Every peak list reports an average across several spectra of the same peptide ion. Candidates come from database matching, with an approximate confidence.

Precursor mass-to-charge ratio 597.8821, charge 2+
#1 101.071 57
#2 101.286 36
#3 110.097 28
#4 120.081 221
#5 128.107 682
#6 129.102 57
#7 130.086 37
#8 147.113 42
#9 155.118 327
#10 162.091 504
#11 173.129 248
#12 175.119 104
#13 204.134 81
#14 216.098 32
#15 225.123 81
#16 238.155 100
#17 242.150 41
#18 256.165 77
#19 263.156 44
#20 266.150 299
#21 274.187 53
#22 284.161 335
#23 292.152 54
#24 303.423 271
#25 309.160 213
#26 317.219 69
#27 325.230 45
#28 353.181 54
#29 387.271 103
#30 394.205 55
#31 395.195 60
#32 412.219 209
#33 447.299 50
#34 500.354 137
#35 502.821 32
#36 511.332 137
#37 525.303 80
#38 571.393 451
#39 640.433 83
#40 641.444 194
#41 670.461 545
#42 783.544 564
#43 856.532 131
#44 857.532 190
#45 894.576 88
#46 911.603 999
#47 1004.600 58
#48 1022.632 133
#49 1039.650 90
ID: [+42.0106]-LQQLVALLVR
Confidence: 99%
Calculated mass: 1193.7496 Da
Protein match: Inducible ornithine decarboxylase (speF, P24169)
Protein positions: 552-561
Taxon: Escherichia coli
Order not fixed by the main ion series: L1-Q2
Marked peaks: {"y1+": 175.119, "y2+": 274.187, "y3+": 387.271, "y4+": 500.354, "y5+": 571.393, "y6+": 670.461, "y7+": 783.544, "y8+": 911.603, "b2+": 284.161, "b3+": 412.219, "b4+": 525.303, "y8-NH3+": 894.576, "y9-NH3+": 1022.632, "b2-H2O+": 266.150, "b3-H2O+": 394.205, "b3-NH3+": 395.195, "a1+": 128.107, "a2+": 256.165, "internal-QL": 242.150, "immonium Q": 101.071}

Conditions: Organism(s): Escherichia coli. Fragmented by HCD.